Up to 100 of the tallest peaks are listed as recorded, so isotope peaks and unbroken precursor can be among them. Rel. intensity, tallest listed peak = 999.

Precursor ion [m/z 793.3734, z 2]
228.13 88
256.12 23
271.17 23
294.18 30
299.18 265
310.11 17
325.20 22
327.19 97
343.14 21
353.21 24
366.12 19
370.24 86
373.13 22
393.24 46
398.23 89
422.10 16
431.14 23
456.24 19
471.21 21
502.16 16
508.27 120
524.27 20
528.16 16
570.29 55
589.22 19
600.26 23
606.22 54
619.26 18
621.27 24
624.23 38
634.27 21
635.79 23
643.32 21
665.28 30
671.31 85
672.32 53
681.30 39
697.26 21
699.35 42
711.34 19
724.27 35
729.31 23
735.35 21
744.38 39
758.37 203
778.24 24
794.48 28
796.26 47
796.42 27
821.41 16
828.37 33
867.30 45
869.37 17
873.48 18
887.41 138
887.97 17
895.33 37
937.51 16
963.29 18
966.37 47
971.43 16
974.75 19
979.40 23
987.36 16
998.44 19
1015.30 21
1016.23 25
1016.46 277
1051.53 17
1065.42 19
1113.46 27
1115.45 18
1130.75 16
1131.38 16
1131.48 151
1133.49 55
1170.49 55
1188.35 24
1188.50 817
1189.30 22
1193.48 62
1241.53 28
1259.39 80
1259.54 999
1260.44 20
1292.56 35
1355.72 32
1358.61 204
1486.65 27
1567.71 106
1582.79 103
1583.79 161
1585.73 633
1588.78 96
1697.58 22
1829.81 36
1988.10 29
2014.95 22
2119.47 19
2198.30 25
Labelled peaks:
294.18 → y2
393.24 → y3
508.27 → y4
758.37 → y6
887.41 → y7
1016.46 → y8
1131.48 → y9
1188.50 → y10
1259.54 → y11
1358.61 → y12
1486.65 → y14
398.23 → b5
570.29 → b7
828.37 → b9
1193.48 → b12
1292.56 → b13
998.44 → y8-H2O
1113.46 → y9-H2O
1170.49 → y10-H2O
1241.53 → y11-H2O
621.27 → y11-H2O++
1585.73 → p
Proposed sequence: VGAVAGDEESYDVFK [very high]
Chemical formula: C70H104N16O26 | Intensity explained: 59% | Source protein: Creatine kinase B-type (Ckb, Q04447) | Protein's organism: Mus musculus

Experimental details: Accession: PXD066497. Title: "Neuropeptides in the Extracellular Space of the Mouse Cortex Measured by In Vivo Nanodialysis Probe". The material is from Mus musculus. No protease was added before measurement. Data were collected on timsTOF Pro.